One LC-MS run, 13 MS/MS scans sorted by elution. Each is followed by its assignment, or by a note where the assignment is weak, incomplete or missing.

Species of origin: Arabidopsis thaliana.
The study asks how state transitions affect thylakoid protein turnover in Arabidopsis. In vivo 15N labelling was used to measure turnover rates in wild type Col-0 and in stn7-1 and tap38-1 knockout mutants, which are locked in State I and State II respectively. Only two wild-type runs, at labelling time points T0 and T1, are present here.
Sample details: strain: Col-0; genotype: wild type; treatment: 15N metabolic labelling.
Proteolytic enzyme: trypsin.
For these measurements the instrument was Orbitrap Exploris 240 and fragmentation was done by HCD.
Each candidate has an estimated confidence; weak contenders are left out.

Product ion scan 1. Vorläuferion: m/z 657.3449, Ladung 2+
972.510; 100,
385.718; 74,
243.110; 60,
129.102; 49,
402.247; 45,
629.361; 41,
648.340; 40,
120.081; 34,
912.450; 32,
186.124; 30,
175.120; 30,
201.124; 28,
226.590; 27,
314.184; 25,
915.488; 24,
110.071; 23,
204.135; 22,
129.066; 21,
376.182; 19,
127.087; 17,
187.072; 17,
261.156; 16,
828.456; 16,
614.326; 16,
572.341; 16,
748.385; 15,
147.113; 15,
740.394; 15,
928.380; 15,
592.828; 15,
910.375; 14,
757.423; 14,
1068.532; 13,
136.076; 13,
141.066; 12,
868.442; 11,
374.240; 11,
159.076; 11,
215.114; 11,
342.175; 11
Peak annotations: y1 (147.113), y2 (204.135), y4 (374.240), y6 (572.341), y7 (629.361), y8 (757.423), y9 (828.456), y10 (915.488), y11 (972.510), b2 (129.066), b3 (243.110), b4 (342.175), y1-H2O (129.102), y2-H2O (186.124), y8-NH3 (740.394), a3 (215.114), a4 (314.184), prec-H2O++ (648.340), internal SA-H2O (141.066), internal SA (159.076)
Proposed peptide: GANVGSAQGPTGLGK
Confidence: confident, 99%

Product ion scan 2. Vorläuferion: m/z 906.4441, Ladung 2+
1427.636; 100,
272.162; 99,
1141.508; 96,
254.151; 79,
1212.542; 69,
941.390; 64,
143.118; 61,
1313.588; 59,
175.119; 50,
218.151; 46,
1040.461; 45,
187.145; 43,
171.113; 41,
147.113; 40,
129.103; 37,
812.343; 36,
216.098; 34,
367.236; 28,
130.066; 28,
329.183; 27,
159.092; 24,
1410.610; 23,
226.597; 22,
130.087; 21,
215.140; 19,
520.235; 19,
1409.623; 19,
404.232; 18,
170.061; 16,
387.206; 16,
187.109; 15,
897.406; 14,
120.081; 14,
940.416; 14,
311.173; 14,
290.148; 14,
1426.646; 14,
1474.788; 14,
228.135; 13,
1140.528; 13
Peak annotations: y1 (175.119), y2 (290.148), y4 (520.235), y6 (812.343), y7 (941.390), y8 (1040.461), y9 (1141.508), y10 (1212.542), y11 (1313.588), y12 (1427.636), b2 (171.113), b3 (272.162), y12-H2O (1409.623), y12-NH3 (1410.610), b3-H2O (254.151), b4-H2O (367.236), a2 (143.118), internal IT-CO (187.145), internal IT (215.140), internal NT (216.098), internal IN (228.135), internal TIN-H2O (311.173), internal TIN (329.183)
Proposed peptide: GITINTATVEYETEN[+0.9840]R
Confidence: confident, 99%

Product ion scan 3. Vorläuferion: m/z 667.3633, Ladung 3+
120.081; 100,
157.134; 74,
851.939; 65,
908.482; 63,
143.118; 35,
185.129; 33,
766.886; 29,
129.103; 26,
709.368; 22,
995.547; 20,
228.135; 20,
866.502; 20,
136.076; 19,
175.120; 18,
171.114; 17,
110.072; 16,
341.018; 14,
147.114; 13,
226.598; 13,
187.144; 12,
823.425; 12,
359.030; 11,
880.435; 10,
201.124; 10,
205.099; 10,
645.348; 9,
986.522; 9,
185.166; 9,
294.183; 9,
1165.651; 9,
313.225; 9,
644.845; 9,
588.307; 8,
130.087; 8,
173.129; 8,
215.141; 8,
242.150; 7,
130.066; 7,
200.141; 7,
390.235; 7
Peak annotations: y1 (175.120), y10++ (588.307), y11++ (644.845), y12++ (709.368), y13++ (766.886), y14++ (823.425), y15++ (851.939), y16++ (908.482), b2 (185.129), a2 (157.134), internal LG-CO (143.118), internal LG (171.114), internal LS-CO (173.129), internal LT-CO (187.144), internal LS (201.124), internal LT (215.141), y11++ 13C (645.348)
Proposed peptide: AILGLDELSEEDRLTVAR
Confidence: probable, 90%

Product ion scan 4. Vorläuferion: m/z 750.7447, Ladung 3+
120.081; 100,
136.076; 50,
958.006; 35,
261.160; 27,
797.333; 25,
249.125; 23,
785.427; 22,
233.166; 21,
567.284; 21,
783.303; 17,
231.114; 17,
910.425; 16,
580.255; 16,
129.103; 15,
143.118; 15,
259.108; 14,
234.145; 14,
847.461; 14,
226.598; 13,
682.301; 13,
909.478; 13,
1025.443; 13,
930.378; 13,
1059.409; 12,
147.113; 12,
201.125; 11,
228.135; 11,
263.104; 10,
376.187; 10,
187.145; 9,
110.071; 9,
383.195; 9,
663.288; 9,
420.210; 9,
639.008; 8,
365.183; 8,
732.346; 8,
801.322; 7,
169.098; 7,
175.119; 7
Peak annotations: y1 (147.113), y3 (376.187), y8 (847.461), b2 (228.135), y1-H2O (129.103), imm F (120.081)
Proposed peptide: INAGLSFTKEDLIASLTVNDK as its M+1 isotope
Confidence: possible, 45%

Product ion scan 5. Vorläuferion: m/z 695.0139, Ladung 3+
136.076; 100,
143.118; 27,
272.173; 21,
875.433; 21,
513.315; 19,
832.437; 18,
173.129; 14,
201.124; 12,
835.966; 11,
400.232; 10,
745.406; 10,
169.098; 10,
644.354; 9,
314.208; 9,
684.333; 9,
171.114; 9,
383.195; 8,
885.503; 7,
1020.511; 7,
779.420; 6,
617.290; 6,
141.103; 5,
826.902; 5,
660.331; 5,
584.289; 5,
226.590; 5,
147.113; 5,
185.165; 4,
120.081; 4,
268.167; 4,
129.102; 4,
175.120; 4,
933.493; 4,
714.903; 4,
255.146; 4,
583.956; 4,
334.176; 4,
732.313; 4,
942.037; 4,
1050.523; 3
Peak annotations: y1 (175.120), y2 (272.173), y3 (400.232), y4 (513.315), y5 (644.354), y6 (745.406), y7 (832.437), y8 (933.493), y9 (1020.511), y15++ (826.902), y16++ (875.433), y16+++ (583.956), b2 (171.114), b3 (334.176), y2-NH3 (255.146), a2 (143.118), internal PA-CO (141.103), internal PA (169.098), internal PAV (268.167), imm Y (136.076), y16+++ 13C (584.289)
Proposed peptide: GIYPAVDPLDSTSTMLQPR + a sodium ion in place of a proton (+21.982 Da) (site open)
Confidence: probable, 90%

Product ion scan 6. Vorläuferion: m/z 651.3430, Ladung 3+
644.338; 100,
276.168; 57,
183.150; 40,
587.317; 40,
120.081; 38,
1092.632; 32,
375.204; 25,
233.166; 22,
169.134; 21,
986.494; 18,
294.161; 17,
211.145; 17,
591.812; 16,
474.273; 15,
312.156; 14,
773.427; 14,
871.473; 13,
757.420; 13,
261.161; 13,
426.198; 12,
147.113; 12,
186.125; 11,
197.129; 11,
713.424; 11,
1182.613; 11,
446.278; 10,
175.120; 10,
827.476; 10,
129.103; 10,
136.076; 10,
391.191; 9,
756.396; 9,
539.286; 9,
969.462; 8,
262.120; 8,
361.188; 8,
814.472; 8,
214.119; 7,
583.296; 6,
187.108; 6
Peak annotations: nothing assigned
Proposed peptide: no peptide assigned

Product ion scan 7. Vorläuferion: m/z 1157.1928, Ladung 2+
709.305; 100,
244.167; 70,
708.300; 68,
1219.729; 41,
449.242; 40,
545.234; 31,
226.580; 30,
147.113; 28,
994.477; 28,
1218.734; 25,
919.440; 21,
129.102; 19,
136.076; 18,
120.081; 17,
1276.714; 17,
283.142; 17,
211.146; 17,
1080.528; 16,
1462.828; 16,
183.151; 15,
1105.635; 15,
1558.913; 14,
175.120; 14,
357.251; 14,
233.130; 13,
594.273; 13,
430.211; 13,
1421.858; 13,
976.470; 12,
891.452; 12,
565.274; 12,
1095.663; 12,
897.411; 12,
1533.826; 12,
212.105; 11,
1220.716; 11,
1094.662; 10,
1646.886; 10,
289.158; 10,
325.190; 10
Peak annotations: y1 (147.113), y2 (244.167), y3 (357.251), y10 (1095.663), y14 (1421.858), y15 (1558.913), b12 (1105.635), b13 (1218.734), y1-H2O (129.102)
Proposed peptide: LLSGVTIAHGGVLPN[+0.9840]INSVLLPK
Confidence: possible, 55%
Lower-ranked matches: LLSGVTIAHGGVLPNIN[+0.9840]SVLLPK - unlikely, 25%
The peaks do not settle the modification site.

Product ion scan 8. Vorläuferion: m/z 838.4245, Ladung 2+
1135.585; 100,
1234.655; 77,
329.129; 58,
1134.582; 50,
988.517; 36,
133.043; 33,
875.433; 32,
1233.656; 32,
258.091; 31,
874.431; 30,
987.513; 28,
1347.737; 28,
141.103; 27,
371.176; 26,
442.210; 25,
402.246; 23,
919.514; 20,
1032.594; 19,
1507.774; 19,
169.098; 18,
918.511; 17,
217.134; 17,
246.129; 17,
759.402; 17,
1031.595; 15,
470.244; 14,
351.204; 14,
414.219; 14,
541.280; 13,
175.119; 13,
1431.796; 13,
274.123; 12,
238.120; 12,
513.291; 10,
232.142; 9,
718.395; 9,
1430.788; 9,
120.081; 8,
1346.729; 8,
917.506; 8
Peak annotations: nothing assigned
Proposed peptide: not identified

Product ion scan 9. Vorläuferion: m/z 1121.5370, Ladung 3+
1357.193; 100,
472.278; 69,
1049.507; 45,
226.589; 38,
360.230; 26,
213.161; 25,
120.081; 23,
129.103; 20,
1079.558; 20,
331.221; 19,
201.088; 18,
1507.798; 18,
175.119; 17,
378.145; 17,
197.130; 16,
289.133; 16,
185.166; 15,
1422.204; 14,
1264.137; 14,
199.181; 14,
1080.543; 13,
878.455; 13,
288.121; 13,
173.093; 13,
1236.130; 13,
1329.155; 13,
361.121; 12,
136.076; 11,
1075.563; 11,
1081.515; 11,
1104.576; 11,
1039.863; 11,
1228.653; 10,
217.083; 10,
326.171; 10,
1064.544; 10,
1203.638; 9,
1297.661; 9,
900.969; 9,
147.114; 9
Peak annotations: y1 (175.119), y2 (331.221), y18++ (1079.558), y22++ (1228.653), y24++ (1357.193), b3 (361.121), internal PLD (326.171), imm F (120.081)
Proposed peptide: MDNC[+57.0215]KPC[+57.0215]GGAIPLC[+57.0215]MVGEFNLPLDIIDRR as its M+1 isotope
Confidence: possible, 45%
Lower-ranked matches: MDN[+0.9840]C[+57.0215]KPC[+57.0215]GGAIPLC[+57.0215]MVGEFNLPLDIIDRR - unlikely, 15%
The extra dalton could be deamidation or an isotope peak.

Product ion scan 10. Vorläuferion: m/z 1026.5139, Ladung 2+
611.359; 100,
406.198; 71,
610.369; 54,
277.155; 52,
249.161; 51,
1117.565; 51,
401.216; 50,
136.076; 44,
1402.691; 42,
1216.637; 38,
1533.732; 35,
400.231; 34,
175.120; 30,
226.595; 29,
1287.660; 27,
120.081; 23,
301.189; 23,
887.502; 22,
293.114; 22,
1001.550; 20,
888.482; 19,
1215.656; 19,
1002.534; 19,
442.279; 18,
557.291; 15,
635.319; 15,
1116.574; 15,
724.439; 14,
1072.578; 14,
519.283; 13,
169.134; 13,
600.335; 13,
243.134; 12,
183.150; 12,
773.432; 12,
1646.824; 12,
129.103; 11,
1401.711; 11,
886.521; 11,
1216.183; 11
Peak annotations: y1 (175.120), y3 (401.216), y5 (611.359), y6 (724.439), y7 (887.502), y8 (1002.534), y9 (1117.565), y10 (1216.637), y11 (1287.660), y12 (1402.691), y13 (1533.732), y14 (1646.824), b2 (277.155), b3 (406.198), b4 (519.283), a2 (249.161), internal EL (243.134), internal YE (293.114), imm Y (136.076)
Proposed peptide: IYELMDAVDDYIPIPQ[+0.9840]R
Confidence: probable, 95%

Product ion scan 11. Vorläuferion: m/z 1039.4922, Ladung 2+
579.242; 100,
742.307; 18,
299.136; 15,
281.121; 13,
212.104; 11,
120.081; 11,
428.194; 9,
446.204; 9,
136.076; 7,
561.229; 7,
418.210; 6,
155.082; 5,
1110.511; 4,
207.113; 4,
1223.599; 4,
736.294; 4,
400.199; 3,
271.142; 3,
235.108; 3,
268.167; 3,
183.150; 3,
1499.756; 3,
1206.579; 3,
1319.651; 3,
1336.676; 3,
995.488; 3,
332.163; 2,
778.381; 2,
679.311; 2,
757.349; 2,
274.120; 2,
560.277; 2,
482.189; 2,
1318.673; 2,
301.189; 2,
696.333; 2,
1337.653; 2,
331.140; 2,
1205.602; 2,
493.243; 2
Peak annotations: y5 (482.189), y6 (579.242), y7 (742.307), b11 (995.488), b12 (1110.511), b13 (1223.599), b14 (1336.676), b15 (1499.756), y6-H2O (561.229), b9-NH3 (778.381), b13-NH3 (1206.579), b14-H2O (1318.673), b14-NH3 (1319.651), internal GP (155.082), internal SF-CO (207.113), internal PGG (212.104), internal SF (235.108), internal GPL (268.167), internal PGGS (299.136), internal PGGSF (446.204), imm F (120.081), imm Y (136.076)
Proposed peptide: VAGNGPLGEAEDLLYPGGSFD
Confidence: probable, 90%

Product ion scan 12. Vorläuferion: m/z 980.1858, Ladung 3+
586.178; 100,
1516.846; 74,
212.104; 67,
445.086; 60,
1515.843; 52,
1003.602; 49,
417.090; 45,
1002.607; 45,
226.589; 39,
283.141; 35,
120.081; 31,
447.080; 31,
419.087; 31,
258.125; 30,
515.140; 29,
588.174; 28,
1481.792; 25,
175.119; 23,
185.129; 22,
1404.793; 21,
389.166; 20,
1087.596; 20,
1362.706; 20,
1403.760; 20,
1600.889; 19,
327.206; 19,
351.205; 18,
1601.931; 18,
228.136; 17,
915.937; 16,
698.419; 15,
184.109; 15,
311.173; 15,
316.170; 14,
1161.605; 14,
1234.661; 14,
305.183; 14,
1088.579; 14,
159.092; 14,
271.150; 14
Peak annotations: y9 (1002.607), b4 (515.140), b5 (586.178), imm F (120.081), y9 13C (1003.602)
Proposed peptide: C[+39.9949]C[+57.0215]PNAIVNLISNPVNSTVPIAAEVFKK
Confidence: possible, 40%

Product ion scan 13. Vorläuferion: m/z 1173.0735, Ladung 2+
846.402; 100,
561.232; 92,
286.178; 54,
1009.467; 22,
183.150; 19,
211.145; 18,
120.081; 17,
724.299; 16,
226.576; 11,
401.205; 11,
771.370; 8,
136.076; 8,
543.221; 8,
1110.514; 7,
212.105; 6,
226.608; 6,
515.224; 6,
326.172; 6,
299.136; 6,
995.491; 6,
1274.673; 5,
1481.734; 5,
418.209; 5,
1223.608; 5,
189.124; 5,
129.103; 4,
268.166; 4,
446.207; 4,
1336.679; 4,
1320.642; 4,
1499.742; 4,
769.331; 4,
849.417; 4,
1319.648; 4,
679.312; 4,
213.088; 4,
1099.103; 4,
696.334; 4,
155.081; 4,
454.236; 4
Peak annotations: y2 (189.124), y3 (286.178), y4 (401.205), y9 (846.402), y10 (1009.467), b11 (995.491), b12 (1110.514), b14 (1336.679), b15 (1499.742), y3-H2O (268.166), b10-NH3 (849.417), b14-NH3 (1319.648), b15-H2O (1481.734), internal GP (155.081), internal PL-CO (183.150), internal PL (211.145), internal PGG (212.105), internal DP (213.088), internal PGGS (299.136), internal DPL (326.172), internal PGGSF (446.207), internal PGGSFD (561.232), imm F (120.081), imm Y (136.076), b14-NH3 13C (1320.642)
Proposed peptide: VAGNGPLGEAEDLLYPGGSFDPLG
Confidence: probable, 90%